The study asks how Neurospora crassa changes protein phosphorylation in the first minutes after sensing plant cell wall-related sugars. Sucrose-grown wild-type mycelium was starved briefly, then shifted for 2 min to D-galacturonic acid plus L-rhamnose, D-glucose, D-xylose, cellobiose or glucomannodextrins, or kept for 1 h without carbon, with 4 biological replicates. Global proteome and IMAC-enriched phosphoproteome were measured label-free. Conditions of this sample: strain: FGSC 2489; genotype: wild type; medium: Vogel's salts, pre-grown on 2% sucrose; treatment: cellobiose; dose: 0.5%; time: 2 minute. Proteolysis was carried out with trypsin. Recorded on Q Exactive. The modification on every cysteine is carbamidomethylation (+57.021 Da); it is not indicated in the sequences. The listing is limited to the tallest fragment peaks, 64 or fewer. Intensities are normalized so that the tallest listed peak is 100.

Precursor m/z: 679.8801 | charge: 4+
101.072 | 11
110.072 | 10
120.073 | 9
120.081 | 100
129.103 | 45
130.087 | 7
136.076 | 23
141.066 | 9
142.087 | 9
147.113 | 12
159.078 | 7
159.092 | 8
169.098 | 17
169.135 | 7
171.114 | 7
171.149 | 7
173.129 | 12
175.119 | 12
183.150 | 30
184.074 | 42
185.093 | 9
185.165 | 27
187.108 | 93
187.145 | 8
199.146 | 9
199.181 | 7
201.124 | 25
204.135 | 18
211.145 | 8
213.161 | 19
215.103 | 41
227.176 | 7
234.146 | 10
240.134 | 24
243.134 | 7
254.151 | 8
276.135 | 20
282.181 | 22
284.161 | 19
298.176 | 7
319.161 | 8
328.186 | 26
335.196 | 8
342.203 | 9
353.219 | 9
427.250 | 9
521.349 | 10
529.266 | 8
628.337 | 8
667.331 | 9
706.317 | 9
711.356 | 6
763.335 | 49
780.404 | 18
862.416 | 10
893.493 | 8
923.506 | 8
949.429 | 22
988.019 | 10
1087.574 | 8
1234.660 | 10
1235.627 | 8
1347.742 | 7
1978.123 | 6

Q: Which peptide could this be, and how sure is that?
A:
1) DVIVTTLPLAAFQIFGHLLSSSATSK (almost certain)

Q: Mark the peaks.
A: 101.072 (Q immonium); 110.072 (H immonium); 120.081 (F immonium); 129.103 (y1-H2O); 130.087 (y1-NH3); 147.113 (y1); 159.092 (y3-H2O^2+); 187.108 (a2); 215.103 (b2); 234.146 (y2); 282.181 (internal-PLA); 328.186 (b3); 335.196 (y3); 353.219 (internal-PLAA); 427.250 (b4); 667.331 (y7); 780.404 (y8); 893.493 (y9); 988.019 (y19^2+); 1087.574 (y11); 1234.660 (y12); 1347.742 (y13)

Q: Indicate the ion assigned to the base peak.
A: You are looking at F immonium at m/z 120.081, which corresponds to the immonium ion of phenylalanine.